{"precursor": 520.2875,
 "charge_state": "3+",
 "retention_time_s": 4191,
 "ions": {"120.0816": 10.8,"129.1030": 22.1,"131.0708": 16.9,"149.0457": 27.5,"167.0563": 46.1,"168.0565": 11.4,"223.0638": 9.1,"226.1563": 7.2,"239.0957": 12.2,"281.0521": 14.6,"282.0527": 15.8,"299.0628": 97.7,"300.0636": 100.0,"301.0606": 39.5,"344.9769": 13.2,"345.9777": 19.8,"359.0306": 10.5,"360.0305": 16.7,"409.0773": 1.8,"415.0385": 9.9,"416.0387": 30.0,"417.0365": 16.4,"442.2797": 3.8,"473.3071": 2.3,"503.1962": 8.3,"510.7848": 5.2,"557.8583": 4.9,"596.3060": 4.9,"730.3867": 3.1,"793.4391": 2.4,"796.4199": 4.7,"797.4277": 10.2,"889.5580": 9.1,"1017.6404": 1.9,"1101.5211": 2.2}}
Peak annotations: 473.31 y4, 889.56 y8, 1017.64 y9, 557.86 y10²⁺, 730.39 y13²⁺, 129.10 y1-H2O, 120.08 immonium F
Interpretation: VDDDPKGFVLNLVK 90%
Modified residues: none
Calculated monoisotopic mass: 1557.8403 Da
Backbone bonds with an ion: 5 of 13
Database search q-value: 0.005
Protein: Rhoptry protein (PF3D7_1229300, Q8I5C6)
Taxon: Plasmodium falciparum
Neutral mass: 1557.841 Da

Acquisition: Species: Plasmodium falciparum 3D7. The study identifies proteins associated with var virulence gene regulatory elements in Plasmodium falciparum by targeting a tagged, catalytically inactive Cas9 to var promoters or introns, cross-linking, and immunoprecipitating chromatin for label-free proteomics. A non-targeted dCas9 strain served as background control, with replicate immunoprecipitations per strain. The sample: strain: 3D7. The proteins had been digested by trypsin. How were the spectra acquired? On Q Exactive HF-X, using HCD.